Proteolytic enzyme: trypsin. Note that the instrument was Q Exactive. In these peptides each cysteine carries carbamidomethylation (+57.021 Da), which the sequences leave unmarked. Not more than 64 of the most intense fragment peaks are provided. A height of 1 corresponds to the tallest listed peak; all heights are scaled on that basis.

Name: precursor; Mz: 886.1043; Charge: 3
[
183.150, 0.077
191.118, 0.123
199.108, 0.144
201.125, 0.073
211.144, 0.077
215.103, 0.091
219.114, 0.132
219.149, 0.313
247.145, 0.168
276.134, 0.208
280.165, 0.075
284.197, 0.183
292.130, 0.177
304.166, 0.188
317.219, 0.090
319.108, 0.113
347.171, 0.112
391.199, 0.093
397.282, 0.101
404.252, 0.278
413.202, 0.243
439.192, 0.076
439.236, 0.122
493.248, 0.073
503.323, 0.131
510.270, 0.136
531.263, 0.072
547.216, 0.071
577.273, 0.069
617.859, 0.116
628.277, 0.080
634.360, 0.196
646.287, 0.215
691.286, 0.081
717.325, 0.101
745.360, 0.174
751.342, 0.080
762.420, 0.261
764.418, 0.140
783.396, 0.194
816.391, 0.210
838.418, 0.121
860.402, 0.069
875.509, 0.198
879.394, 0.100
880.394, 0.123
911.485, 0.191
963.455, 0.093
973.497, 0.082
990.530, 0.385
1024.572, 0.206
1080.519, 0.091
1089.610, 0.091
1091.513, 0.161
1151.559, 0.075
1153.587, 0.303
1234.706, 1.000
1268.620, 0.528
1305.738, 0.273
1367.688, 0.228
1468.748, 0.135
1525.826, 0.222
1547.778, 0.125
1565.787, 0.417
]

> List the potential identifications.
VDTGCIVAFQPTVDYDIQMVSGIK - very high

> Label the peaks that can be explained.
- int(AF-CO), 191.118
- int(PT), 199.108
- int(TV), 201.125
- b2, 215.103
- int(AF), 219.114
- int(FQ), 276.134
- int(IVA), 284.197
- y3, 317.219
- int(TGC), 319.108
- int(AFQ), 347.171
- y4, 404.252
- int(PTVD), 413.202
- y5, 503.323
- b6-H2O, 628.277
- y6, 634.360
- b6, 646.287
- b7, 745.360
- y7, 762.420
- y14²⁺, 783.396
- b8, 816.391
- y15-H2O²⁺, 838.418
- y8, 875.509
- b9, 963.455
- y9-NH3, 973.497
- y9, 990.530
- b10, 1091.513
- y10, 1153.587
- y11, 1268.620
- y12, 1367.688
- y13, 1468.748
- y14-H2O, 1547.778
- y14, 1565.787

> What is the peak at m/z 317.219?
m/z 317.219 corresponds to y3, i.e. the last 3 residues (GIK), charge 1+.

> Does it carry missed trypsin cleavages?
None.

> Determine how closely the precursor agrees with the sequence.
m/z (calc) = 886.1048; error = -0.5 ppm.